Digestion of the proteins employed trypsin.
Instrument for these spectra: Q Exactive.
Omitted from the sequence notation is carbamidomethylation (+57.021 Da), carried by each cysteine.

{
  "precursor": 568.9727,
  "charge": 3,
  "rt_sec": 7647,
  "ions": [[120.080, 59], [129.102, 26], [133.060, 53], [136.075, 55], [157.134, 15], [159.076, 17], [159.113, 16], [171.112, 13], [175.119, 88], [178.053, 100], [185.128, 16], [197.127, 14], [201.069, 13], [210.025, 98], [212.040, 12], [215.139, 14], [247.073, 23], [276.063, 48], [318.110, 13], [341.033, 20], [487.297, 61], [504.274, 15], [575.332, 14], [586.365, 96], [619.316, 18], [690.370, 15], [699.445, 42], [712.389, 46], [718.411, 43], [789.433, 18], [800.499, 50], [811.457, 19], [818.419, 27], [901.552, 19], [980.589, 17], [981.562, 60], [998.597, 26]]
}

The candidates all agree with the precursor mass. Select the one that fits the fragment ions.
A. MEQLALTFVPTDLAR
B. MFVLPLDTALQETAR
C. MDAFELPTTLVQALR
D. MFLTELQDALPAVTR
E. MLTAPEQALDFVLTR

C.

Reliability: 0.99
Fragment ions: 120.08 (F immonium), 157.13 (int AL-28), 175.12 (y1), 185.13 (int AL), 197.13 (int TL-18), 215.14 (int TL), 247.07 (b2), 318.11 (b3), 487.30 (y4), 586.37 (y5), 699.45 (y6), 800.50 (y7), 901.55 (y8), 980.59 (y9-18), 981.56 (y9-17), 998.60 (y9)